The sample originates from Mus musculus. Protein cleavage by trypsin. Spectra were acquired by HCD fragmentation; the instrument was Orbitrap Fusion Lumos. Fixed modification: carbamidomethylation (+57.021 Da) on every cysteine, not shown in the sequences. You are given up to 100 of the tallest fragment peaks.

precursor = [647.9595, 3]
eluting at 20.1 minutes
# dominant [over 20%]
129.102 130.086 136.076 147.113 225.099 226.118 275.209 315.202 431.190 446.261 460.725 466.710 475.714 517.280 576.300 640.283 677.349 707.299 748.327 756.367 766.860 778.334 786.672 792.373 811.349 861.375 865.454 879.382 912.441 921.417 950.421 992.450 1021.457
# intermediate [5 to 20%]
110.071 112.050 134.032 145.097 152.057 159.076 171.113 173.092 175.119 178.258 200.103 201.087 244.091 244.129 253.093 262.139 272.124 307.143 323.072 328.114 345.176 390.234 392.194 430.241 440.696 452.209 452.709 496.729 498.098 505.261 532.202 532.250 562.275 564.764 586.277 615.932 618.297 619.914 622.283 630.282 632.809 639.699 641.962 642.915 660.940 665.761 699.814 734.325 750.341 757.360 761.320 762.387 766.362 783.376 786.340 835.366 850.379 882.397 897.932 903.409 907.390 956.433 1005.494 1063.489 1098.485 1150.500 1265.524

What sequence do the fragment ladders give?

Precursor m/z 647.9595 at 3+ works out to 1940.857 Da neutral mass.

y ladder (C-terminus first), start = water + proton (19.018):
y1 147.113: +128.095 = K
y2 275.209: +128.096 = K
y3 390.234: +115.025 = D
y4 505.261: +115.027 = D
y5 576.300: +71.039 = A
y6 677.349: +101.049 = T
y7 792.373: +115.024 = D
y8 921.417: +129.044 = E
y9 992.450: +71.033 = A
y10 1063.489: +71.039 = A
Between the last y ion and the whole peptide (MH+): 878.37 = an unresolved gap

Starting from a proton (1.007), the b series reads from the N-terminus:
b(n) 707.299: +706.292 = an unresolved gap
b(n) 778.334: +71.035 = A
b(n) 879.382: +101.048 = T
b(n) 950.421: +71.039 = A
b(n) 1021.457: +71.036 = A
b(n) 1150.500: +129.043 = E
b(n) 1265.524: +115.024 = D

What the steps support is {706.292}ATAAEDTADDKK; they leave the rest open.

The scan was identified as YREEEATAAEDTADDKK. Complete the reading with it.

706.292 Da is YREEE, whose residues add up to 706.292.
Its calculated mass is 1940.860 Da, and the precursor gives 1940.857.

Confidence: 99%
Fragment annotation: 147.113 is y1 +K; 275.209 is y2 +K; 390.234 is y3 +D; 505.261 is y4 +D; 576.300 is y5 +A; 677.349 is y6 +T; 792.373 is y7 +D; 921.417 is y8 +E; 992.450 is y9 +A; 496.729 is y9^2; 1063.489 is y10 +A; 532.250 is y10^2; 707.299 is b5; 778.334 is b6 +A; 879.382 is b7 +T; 950.421 is b8 +A; 475.714 is b8^2; 1021.457 is b9 +A; 1150.500 is b10 +E; 1265.524 is b11 +D; 129.102 is y1-H2O; 130.086 is y1-NH3; 244.129 is y4-H2O^2; 903.409 is y8-H2O; 452.209 is y8-H2O^2; 861.375 is b7-H2O; 431.190 is b7-H2O^2; 466.710 is b8-H2O^2; 750.341 is a6; 641.962 is p-H2O^3; 145.097 is internal-AT-CO; 173.092 is internal-AT; 201.087 is internal-EA; 272.124 is internal-AAE; 136.076 is immonium Y